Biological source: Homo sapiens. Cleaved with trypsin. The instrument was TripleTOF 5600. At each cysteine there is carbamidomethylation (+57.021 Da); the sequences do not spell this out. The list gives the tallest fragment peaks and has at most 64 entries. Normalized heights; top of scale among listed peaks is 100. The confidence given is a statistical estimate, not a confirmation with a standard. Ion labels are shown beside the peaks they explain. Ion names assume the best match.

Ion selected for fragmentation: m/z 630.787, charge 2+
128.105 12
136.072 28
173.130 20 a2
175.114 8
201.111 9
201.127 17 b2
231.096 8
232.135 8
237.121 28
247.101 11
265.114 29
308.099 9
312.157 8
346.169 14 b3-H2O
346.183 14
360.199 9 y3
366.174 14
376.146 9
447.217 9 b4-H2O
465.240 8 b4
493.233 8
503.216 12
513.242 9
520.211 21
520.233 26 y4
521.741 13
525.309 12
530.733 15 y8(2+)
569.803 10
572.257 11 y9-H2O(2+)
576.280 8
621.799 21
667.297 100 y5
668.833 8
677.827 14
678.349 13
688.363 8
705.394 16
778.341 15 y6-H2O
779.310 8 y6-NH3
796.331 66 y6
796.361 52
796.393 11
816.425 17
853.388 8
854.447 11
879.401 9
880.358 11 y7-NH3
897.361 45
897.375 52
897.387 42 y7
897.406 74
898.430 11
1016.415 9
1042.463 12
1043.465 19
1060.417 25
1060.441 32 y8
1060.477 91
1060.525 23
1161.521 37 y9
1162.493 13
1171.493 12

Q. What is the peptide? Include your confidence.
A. VTYTEFCQGR - 0.99

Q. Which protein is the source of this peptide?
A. RNA N(6)-adenosine-methyltransferase METTL16 (METTL16, Q86W50), residues 270 to 279.

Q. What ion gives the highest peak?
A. The peak at m/z 667.297 comes from y5, that is, the last 5 residues (FCQGR), charge 1+.